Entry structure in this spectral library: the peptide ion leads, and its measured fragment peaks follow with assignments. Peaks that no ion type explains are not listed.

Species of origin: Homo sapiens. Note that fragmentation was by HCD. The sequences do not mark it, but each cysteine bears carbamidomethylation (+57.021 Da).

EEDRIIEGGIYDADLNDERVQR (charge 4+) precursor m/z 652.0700
102.0556 5 "a1", 136.0758 43 "imm. Y", 175.1193 11 "y1", 228.1349 4 "LN internal", 251.1029 5 "YD-CO internal", 279.0981 9 "YD internal", 279.6779 2 "y4^2", 344.1989 18 "y5^2", 512.2106 9 "b4-H2O", 515.2758 35 "y8^2"
530.2216 6 "b4", 572.7893 14 "y9^2", 608.3079 60 "y10^2", 625.2935 16 "b5-H2O", 643.3054 12 "b5", 656.8179 2 "y11-H2O^2", 657.3115 5 "y11-NH3^2", 665.8208 79 "y11^2", 687.3897 6 "y5", 738.3808 13 "b6-H2O"
738.8427 4 "y12-NH3^2", 747.3525 100 "y12^2", 756.3885 8 "b6", 783.0623 7 "y20^3", 803.8978 6 "y13^2", 832.4047 7 "y14^2", 860.9172 21 "y15^2", 867.4211 5 "b7-H2O", 885.4293 8 "b7", 899.4329 6 "y7-NH3"
916.4323 5 "y16-H2O^2", 924.4480 3 "b8-H2O", 925.4371 13 "y16^2", 942.4542 5 "b8", 971.4805 5 "a9", 981.4645 23 "b9-H2O", 999.4738 45 "b9", 1084.5615 12 "a10", 1094.5499 8 "b10-H2O", 1112.5579 18 "b10"
Confidence: 0.99

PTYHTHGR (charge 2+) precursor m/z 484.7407
110.0724 37 "imm. H", 136.0766 24 "imm. Y", 171.1141 38 "a2", 175.1196 25 "y1", 181.0983 33 "b2-H2O", 195.0893 14 "HG internal", 199.1094 29 "b2", 232.1421 20 "y2", 239.1153 8 "HT internal", 273.1360 4 "YH-CO internal"
295.1540 8 "y5-H2O^2", 301.1311 25 "YH internal", 344.1617 7 "b3-H2O", 369.2041 38 "y3", 427.2083 4 "y7-H2O^2", 452.2411 6 "y4-H2O", 453.2247 5 "y4-NH3", 470.2506 100 "y4", 589.2983 18 "y5-H2O", 590.2838 4 "y5-NH3"
607.3107 72 "y5", 753.3502 4 "y6-NH3", 770.3734 63 "y6", 871.4221 22 "y7"
Confidence: 0.99

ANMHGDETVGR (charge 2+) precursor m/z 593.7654
110.0713 31 "imm. H", 158.0926 3 "a2", 169.0596 2 "b2-NH3", 175.1184 10 "y1", 186.0870 30 "b2", 195.0876 2 "HG internal", 215.1143 2 "y2-NH3", 232.1405 2 "y2", 241.1110 4 "MH-CO internal", 269.1068 4 "MH internal"
426.1909 11 "a4", 426.7030 4 "y8-H2O^2", 432.2556 12 "y4", 435.7053 59 "y8^2", 454.1858 12 "b4", 501.2244 24 "y9^2", 549.2409 3 "y10-H2O^2", 558.2498 13 "y10^2", 561.2971 19 "y5", 584.7616 12 "precursor-H2O^2"
585.2549 25 "precursor-NH3^2", 676.3243 12 "y6", 733.3454 100 "y7", 870.4057 43 "y8", 1001.4401 5 "y9"
Confidence: 0.99